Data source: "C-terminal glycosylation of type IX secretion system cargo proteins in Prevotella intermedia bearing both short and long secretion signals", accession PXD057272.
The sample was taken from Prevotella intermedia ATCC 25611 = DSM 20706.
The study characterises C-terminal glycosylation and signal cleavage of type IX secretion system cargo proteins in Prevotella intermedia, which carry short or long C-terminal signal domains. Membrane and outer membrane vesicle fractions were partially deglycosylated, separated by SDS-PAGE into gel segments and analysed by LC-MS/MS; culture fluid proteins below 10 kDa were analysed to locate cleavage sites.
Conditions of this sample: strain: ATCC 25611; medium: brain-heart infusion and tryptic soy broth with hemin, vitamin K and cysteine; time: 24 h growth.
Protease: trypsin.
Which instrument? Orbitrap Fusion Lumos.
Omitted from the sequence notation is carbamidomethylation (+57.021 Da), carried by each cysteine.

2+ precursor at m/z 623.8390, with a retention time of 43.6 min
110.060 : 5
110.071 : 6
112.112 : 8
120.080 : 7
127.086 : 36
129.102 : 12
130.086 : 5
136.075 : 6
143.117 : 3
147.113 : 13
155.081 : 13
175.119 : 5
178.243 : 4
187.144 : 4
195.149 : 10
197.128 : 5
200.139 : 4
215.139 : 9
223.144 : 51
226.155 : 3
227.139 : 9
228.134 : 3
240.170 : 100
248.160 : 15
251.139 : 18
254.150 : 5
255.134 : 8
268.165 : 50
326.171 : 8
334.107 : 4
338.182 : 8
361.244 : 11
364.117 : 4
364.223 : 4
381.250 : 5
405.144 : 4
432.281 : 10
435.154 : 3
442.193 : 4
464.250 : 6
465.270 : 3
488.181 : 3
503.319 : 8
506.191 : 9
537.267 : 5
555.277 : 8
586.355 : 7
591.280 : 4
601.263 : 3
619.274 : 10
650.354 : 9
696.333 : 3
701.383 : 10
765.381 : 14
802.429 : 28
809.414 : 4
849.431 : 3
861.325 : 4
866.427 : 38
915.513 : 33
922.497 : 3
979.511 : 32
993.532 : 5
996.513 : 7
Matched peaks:
  147.113 y(1)+ +K
  248.160 y(2)+ +T
  361.244 y(3)+ +L
  432.281 y(4)+ +A
  503.319 y(5)+ +A
  650.354 y(6)+ +M[Oxidation]
  765.381 y(7)+ +D
  866.427 y(8)+ +T
  979.511 y(9)+ +I
  155.081 b(1)+ +[Delta:H(2)C(2)]-Q
  268.165 b(2)+ +I
  381.250 b(3)+ +I
  129.102 y(1)-H2O+
  130.086 y(1)-NH3+
  586.355 y(6)-CH4SO+
  701.383 y(7)-CH4SO+
  802.429 y(8)-CH4SO+
  915.513 y(9)-CH4SO+
  251.139 b(2)-NH3+
  364.223 b(3)-NH3+
  465.270 b(4)-NH3+
  127.086 a(1)+
  240.170 a(2)+
  187.144 int. IT-CO
  197.128 int. IT-H2O
  215.139 int. IT
  334.107 int. DM[Oxidation]A
  364.117 int. TDM[Oxidation]
  405.144 int. DM[Oxidation]AA
  435.154 int. TDM[Oxidation]A
Match: [Delta:H(2)C(2)]-QIITDM[Oxidation]AALTK 0.85; else anything else 0.15
Precursor error: -0.3 ppm; Bond coverage: 10 of 10; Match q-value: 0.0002; Precursor neutral mass: 1245.663 Da